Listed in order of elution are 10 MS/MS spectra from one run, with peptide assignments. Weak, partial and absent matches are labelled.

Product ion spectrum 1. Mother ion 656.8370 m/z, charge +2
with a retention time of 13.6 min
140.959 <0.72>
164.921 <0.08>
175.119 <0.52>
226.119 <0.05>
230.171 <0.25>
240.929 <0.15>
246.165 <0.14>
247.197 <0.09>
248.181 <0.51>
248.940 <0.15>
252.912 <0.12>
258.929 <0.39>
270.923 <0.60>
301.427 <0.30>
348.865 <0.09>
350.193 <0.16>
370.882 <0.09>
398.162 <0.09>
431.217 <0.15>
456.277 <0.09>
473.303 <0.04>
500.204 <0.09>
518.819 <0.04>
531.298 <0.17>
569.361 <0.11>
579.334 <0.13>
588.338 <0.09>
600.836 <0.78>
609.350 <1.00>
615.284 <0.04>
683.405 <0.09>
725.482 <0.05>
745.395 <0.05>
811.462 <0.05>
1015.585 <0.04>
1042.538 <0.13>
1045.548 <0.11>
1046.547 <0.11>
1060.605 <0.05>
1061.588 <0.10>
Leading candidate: unidentified

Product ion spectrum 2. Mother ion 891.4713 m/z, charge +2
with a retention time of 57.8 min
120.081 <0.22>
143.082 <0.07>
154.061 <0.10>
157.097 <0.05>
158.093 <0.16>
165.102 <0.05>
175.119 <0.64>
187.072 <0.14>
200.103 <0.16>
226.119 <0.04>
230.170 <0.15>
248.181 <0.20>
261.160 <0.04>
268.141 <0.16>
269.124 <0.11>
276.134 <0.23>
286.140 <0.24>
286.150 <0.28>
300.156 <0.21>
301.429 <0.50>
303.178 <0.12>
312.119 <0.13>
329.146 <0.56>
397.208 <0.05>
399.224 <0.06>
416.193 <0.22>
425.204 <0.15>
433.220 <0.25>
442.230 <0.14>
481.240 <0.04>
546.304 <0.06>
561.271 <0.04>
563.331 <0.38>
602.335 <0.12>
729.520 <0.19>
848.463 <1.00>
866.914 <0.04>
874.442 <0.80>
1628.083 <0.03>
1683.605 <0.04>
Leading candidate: unknown

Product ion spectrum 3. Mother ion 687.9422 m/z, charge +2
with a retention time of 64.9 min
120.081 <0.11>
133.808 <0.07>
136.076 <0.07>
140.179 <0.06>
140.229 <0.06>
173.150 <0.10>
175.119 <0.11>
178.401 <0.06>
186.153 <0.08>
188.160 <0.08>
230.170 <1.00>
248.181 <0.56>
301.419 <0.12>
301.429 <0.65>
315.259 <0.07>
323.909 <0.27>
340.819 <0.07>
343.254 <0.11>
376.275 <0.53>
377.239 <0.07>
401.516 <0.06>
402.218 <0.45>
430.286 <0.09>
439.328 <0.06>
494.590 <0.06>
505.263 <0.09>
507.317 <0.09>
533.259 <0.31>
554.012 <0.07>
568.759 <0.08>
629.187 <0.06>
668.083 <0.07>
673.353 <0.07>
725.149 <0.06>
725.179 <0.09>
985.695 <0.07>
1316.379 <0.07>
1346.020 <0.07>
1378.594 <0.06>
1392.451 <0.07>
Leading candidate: no reliable match

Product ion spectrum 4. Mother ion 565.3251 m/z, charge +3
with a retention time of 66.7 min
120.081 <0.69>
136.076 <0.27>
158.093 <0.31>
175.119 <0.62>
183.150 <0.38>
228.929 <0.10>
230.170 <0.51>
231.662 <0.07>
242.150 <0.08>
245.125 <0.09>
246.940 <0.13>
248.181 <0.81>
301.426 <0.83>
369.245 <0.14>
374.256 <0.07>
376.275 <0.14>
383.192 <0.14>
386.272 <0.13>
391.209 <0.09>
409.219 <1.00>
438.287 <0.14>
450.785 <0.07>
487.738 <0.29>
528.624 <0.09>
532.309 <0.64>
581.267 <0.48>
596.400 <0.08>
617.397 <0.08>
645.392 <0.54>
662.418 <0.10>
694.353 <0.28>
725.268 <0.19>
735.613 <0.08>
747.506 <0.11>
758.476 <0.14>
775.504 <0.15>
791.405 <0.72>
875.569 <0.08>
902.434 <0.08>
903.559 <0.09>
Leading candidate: [TMT6plex]-RYLLQPLGDFSR, probability 99%
Molecular formula: C75[13C]4H125N20[15N]O20
Labelled peaks: 175.119: y1, 409.219: y3, 581.267: y5, 694.353: y6, 791.405: y7, 386.272: b1, 662.418: b3, 775.504: b4, 903.559: b5, 158.093: y1-NH3, 245.125: y2-NH3, 391.209: y3-H2O, 902.434: y8-NH3, 532.309: b2-NH3, 645.392: b3-NH3, 758.476: b4-NH3, 747.506: a4, 875.569: a5, 242.150: internal LQ, 383.192: internal PLGD, 120.081: immonium F, 136.076: immonium Y, 230.170: cleaved tag

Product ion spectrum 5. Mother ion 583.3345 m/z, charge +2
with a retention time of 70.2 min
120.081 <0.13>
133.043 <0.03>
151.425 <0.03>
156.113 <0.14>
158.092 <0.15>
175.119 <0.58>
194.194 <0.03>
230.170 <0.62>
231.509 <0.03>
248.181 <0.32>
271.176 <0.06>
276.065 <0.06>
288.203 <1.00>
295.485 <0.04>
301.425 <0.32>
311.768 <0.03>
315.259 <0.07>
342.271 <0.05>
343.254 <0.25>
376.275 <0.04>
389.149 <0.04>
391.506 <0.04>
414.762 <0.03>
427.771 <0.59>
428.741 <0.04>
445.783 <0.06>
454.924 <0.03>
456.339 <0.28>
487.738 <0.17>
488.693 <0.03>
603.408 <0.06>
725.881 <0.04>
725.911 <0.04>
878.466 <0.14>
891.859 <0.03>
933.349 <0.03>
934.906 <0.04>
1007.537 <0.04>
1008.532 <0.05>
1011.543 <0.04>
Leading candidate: [TMT6plex]-ILFC[Carbamidomethyl]DLR, probability 60%
Labelled peaks: 175.119: y1, 288.203: y2, 343.254: b1, 456.339: b2, 603.408: b3, 878.466: b5, 158.092: y1-NH3, 271.176: y2-NH3, 315.259: a1, 276.065: internal C[Carbamidomethyl]D, 389.149: internal C[Carbamidomethyl]DL, 120.081: immonium F, 133.043: immonium C(cam), 230.170: cleaved tag

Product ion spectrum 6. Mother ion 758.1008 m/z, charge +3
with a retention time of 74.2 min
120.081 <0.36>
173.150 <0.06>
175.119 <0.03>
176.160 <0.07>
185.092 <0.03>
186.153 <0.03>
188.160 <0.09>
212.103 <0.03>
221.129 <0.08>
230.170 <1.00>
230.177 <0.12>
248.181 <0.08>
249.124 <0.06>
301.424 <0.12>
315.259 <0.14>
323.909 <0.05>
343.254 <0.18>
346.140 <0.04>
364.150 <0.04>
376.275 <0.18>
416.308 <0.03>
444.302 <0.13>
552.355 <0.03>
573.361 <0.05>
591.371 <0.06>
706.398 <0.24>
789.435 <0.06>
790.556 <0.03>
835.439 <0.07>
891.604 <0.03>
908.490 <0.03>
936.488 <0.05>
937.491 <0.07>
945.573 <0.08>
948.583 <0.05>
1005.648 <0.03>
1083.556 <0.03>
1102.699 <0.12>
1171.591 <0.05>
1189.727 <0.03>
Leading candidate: no confident match

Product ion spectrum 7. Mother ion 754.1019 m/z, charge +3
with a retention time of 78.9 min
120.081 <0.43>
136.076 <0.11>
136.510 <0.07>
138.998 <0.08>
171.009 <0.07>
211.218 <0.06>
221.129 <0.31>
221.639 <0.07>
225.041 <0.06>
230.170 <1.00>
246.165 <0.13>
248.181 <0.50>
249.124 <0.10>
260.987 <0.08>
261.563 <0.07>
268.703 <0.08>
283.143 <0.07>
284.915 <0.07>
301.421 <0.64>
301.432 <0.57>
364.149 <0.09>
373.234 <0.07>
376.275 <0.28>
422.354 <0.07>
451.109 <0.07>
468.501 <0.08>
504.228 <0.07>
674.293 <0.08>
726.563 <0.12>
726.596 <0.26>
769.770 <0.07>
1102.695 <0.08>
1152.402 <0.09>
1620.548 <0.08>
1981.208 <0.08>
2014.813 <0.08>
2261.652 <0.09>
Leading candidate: no reliable match

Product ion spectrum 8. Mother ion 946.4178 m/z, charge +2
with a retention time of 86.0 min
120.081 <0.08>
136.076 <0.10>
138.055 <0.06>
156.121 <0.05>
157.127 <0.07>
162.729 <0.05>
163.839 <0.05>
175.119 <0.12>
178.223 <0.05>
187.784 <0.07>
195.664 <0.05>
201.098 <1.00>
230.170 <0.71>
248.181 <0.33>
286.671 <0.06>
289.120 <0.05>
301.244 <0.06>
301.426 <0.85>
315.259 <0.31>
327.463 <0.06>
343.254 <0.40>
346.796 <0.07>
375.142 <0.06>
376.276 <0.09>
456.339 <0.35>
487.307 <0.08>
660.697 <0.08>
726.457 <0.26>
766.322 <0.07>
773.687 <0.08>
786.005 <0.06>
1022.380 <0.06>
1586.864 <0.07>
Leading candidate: unassigned

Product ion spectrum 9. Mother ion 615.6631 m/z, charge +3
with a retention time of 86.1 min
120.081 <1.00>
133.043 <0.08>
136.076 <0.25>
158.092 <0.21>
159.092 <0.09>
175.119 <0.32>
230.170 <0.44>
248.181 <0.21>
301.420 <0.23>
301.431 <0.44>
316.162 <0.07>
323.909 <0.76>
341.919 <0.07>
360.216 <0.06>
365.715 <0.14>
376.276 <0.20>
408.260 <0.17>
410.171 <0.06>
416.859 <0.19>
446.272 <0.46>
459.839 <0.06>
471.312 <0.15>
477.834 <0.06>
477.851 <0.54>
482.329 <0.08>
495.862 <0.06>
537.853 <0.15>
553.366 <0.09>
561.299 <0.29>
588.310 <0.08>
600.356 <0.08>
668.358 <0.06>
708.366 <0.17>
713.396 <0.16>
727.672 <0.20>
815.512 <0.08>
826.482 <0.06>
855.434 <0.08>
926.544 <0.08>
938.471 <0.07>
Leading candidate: [TMT6plex]-RLAC[Carbamidomethyl]LM[Oxidation]FFDITGR, probability 98%
Molecular formula: C79[13C]4H134N21[15N]O21S2
Labelled peaks: 175.119: y1, 446.272: y4, 561.299: y5, 708.366: y6, 855.434: y7, 365.715: b4++, 158.092: y1-NH3, 316.162: y3-NH3, 938.471: y8-CH4SO, 482.329: b2-NH3, 553.366: b3-NH3, 713.396: b4-NH3, 826.482: b5-NH3, 926.544: b6-CH4SO, 410.171: internal FFD, 120.081: immonium F, 133.043: immonium C(cam), 230.170: cleaved tag

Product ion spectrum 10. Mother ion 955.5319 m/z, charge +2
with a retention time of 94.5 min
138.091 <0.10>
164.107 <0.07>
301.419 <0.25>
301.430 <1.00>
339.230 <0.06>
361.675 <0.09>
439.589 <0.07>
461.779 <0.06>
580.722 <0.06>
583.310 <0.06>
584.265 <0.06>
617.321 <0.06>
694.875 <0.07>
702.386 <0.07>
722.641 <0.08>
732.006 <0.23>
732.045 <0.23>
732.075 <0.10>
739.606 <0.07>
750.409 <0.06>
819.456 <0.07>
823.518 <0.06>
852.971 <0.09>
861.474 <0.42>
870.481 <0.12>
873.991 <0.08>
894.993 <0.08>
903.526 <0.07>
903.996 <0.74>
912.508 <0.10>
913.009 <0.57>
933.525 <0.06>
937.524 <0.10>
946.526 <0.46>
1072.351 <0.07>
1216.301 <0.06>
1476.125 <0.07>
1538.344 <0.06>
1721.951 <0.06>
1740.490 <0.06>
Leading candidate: none found

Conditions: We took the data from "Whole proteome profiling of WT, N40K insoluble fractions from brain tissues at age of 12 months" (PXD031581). The origin of the sample is Mus musculus. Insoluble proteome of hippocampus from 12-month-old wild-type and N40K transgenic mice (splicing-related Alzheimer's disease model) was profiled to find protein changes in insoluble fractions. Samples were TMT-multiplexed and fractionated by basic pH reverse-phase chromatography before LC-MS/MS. Sample details: run type: fraction series; material: hippocampus; time: 12 months of age; extract: RIPA-insoluble fraction (8 M urea, 2% SDS); tmt mix: wild type and N40K transgenic; fraction: 32. The digest was prepared with trypsin. MS2 spectra: HCD, acquired on Q Exactive HF.